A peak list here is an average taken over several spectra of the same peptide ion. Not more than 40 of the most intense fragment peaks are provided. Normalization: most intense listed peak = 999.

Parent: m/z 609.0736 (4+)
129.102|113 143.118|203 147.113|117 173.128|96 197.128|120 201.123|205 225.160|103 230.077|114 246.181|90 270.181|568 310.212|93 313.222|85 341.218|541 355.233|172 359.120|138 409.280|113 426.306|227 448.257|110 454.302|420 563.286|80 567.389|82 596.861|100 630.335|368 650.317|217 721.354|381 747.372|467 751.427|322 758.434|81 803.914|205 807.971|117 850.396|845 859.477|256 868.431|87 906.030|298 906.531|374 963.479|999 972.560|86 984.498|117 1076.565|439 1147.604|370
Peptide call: EALGM(+15.99)IETRGLVALIEASDAMVK
Confidence: probable
Also possible: none close
Modifications: oxidation on M5
Share of listed intensity explained: 49%
Protein match: Bacterial microcompartment shell protein EutM (eutM, P0ABF4)
Residues: 2-24
Order not fixed by the main ion series: E1-V12, A20-M21
Ions assigned: 129.102 is y1-H2O | 147.113 is y1 | 246.181 is y2 | 270.181 is int GLV | 341.218 is int GLVA | 448.257 is y4 | 563.286 is y5 | 650.317 is y6 | 721.354 is y7 | 850.396 is y8 | 963.479 is y9 | 1076.565 is y10 | 1147.604 is y11

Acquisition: Sample organism: Escherichia coli. Fragmented using HCD.